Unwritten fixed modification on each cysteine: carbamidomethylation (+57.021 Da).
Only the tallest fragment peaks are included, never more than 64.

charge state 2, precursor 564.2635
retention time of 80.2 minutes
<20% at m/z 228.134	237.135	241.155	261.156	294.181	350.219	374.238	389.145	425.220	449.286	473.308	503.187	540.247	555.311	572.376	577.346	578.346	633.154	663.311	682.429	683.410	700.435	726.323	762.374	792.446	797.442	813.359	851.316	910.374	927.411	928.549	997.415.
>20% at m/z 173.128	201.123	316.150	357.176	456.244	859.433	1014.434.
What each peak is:
  294.181 y2 +FK
  425.220 y3 +M
  540.247 y4 +D
  726.323 y5 +W
  813.359 y6 +S
  1014.434 y8 +SN
  201.123 b2 +IS
  910.374 y7-NH3
  997.415 y8-NH3
  173.128 a2
  389.145 internal SWD
  503.187 internal NSWD
Match: ISNSWDMFK 99%
Modifications: none
Elemental formula: C51H74N12O15S
Calculated monoisotopic mass: 1126.5117 Da
Error: +0.6 ppm
Backbone bonds with an ion: 7 of 8
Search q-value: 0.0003
Protein match: EGF-like domain-containing protein (LOC106606371, A0A1S3S0Q1)
Apparently also in the isolation window: SIDIQVVLNK (2+), giving y2 261.156, b3 316.150, y3 374.238, y4 473.308, y5 572.376, y6 700.435, y8 928.549

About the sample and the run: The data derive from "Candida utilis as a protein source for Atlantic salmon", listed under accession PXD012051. Organism: Salmo salar. Sample conditions: material: blood plasma. The peptides result from digestion with trypsin. Measurements were performed with Q Exactive as the instrument.